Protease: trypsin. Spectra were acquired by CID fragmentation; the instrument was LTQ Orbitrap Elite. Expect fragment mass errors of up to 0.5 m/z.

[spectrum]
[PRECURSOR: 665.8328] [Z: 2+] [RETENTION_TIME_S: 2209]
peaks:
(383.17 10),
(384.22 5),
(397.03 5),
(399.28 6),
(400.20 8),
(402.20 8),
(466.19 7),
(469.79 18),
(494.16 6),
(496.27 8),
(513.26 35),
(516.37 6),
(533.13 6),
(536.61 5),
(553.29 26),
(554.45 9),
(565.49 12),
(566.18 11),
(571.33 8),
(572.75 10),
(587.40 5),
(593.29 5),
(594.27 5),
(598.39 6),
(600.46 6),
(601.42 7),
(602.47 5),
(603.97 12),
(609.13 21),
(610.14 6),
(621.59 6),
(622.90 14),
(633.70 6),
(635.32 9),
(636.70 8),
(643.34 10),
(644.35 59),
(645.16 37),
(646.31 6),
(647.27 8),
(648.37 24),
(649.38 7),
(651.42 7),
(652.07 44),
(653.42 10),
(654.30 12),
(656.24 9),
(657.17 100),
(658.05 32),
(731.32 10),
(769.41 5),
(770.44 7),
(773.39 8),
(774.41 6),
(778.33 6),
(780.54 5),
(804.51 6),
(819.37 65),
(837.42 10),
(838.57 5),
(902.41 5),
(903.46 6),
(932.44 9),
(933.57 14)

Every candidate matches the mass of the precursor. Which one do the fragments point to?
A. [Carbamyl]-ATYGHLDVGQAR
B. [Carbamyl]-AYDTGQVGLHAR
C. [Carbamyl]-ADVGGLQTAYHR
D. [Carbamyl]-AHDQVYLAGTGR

Choose B, [Carbamyl]-AYDTGQVGLHAR. Number of matched b and y ions: 3 for A, 10 for B, 2 for C and 2 for D.

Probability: 85%
Peak identities: y3 (383.17) | a4 (466.19) | y9++ (469.79) | b4 (494.16) | y4 (496.27) | b5-H2O (533.13) | y5 (553.29) | y5 13C (554.45) | y6-NH3 (635.32) | y6 (652.07) | p-H2O++ (657.17) | b7 (778.33) | y7 (780.54) | y8 (837.42) | y8 13C (838.57)